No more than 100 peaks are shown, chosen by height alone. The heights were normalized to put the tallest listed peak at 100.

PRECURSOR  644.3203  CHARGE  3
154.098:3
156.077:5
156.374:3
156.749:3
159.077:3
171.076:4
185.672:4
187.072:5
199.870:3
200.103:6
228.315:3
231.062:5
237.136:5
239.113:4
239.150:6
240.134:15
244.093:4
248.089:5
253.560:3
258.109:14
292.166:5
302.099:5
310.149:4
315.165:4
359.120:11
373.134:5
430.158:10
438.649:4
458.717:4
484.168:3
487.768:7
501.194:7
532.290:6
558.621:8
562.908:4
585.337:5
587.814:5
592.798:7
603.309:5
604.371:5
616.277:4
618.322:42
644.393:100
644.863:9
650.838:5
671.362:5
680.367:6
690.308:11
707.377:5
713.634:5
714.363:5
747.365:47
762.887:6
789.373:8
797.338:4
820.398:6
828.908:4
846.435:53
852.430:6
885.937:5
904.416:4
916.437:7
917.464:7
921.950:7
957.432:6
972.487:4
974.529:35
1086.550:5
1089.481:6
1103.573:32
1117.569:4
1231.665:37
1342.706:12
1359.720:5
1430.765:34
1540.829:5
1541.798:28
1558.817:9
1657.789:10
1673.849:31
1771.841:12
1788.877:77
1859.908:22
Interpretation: AADDQAQKEKVESRNEL - firm
Modifications: none | Chemical formula: C78H131N25O32 | Error: -0.1 ppm | Protein's organism: Caenorhabditis elegans | Order taken from the database: S13-L17
Fragment ions: 159.077: internal AD-CO | 187.072: internal AD | 200.103: internal QA | 231.062: internal DD | 244.093: internal DQ | 258.109: b3 | 302.099: internal ADD | 359.120: internal DDQ | 373.134: b4 | 430.158: internal ADDQ | 484.168: b5-NH3 | 487.768: y8++ | 501.194: b5 | 558.621: y14+++ | 592.798: b11++ | 618.322: y5 | 671.362: y11-H2O++ | 680.367: y11++ | 707.377: y12-NH3++ | 747.365: y6 | 828.908: y14-NH3++ | 846.435: y7 | 885.937: y15-H2O++ | 921.950: y16-NH3++ | 957.432: b9 | 974.529: y8 | 1086.550: y9-NH3 | 1103.573: y9 | 1231.665: y10 | 1342.706: y11-NH3 | 1359.720: y11 | 1430.765: y12 | 1541.798: y13-NH3 | 1558.817: y13 | 1673.849: y14 | 1771.841: y15-NH3 | 1788.877: y15 | 1859.908: y16

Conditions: Sampled organism(s): Caenorhabditis elegans. Experimental condition: strain: syp-4::ha(ie29); gfp::cosa-1(meIs8); genotype: HA-tagged SYP-4, GFP-tagged COSA-1; material: meiotic nuclei from germline; time: young adult (48 hours after L1); medium: peptone-enriched nematode growth medium with E. coli OP50; treatment: bait: anti-HA antibody (SYP-4::HA); extract: anti-HA immunoprecipitation, in-gel digestion. The digest was prepared with chymotrypsin.